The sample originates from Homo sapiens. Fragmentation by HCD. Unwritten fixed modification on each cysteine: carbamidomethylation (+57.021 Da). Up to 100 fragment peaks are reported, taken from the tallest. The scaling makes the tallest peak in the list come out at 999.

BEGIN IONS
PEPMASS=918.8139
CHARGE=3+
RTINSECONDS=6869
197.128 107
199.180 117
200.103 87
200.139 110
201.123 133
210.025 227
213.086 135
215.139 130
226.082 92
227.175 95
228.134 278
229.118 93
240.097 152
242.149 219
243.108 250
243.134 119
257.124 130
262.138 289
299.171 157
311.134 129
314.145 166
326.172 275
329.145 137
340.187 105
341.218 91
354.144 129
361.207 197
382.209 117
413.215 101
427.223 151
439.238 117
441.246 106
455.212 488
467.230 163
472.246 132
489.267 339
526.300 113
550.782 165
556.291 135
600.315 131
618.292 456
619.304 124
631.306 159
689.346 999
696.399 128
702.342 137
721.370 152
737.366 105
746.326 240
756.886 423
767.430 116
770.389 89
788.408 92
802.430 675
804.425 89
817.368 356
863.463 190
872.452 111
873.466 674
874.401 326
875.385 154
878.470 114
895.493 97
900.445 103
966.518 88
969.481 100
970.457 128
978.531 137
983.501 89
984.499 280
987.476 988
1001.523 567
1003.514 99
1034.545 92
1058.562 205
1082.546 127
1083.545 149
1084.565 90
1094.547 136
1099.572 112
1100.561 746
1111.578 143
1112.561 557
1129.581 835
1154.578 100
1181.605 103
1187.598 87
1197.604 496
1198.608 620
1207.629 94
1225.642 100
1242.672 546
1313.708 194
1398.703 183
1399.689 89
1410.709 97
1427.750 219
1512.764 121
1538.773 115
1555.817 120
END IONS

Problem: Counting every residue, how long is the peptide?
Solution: Residues: 25.

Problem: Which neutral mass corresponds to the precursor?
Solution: 2753.420 Da [(m/z − 1.00728) × 3].

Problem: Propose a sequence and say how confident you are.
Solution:
1. DPLEYQAGLLVQNAIQQAIAEQVDK	99%

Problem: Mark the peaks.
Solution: {"262.138": "y2", "361.207": "y3", "489.267": "y4", "689.346": "y6", "802.430": "y7", "873.466": "y8", "1001.523": "y9", "1129.581": "y10", "1242.672": "y11", "1313.708": "y12", "1427.750": "y13", "1555.817": "y14", "213.086": "b2", "326.172": "b3", "455.212": "b4", "746.326": "b6", "817.368": "b7", "874.401": "b8", "987.476": "b9", "1100.561": "b10", "1512.764": "b14", "472.246": "y4-NH3", "984.499": "y9-NH3", "1111.578": "y10-H2O", "1112.561": "y10-NH3", "556.291": "y10-H2O^2", "1225.642": "y11-NH3", "1410.709": "y13-NH3", "1538.773": "y14-NH3", "970.457": "b9-NH3", "1082.546": "b10-H2O", "1083.545": "b10-NH3", "1181.605": "b11-H2O", "199.180": "internal LL-CO", "200.103": "internal QA", "200.139": "internal VQ-CO", "215.139": "internal LE-CO", "227.175": "internal LL", "228.134": "internal VQ", "242.149": "internal IQ", "243.108": "internal QN", "243.134": "internal LE", "257.124": "internal QQ", "299.171": "internal NAI", "311.134": "internal AEQ-H2O", "314.145": "internal QNA", "329.145": "internal AEQ", "340.187": "internal PLE", "341.218": "internal LVQ", "413.215": "internal VQNA", "441.246": "internal AIQQ", "631.306": "internal PLEYQ", "702.342": "internal PLEYQA"}

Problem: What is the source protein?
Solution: PALM2-AKAP2 fusion protein (PALM2AKAP2, Q9Y2D5), residues 795 to 819.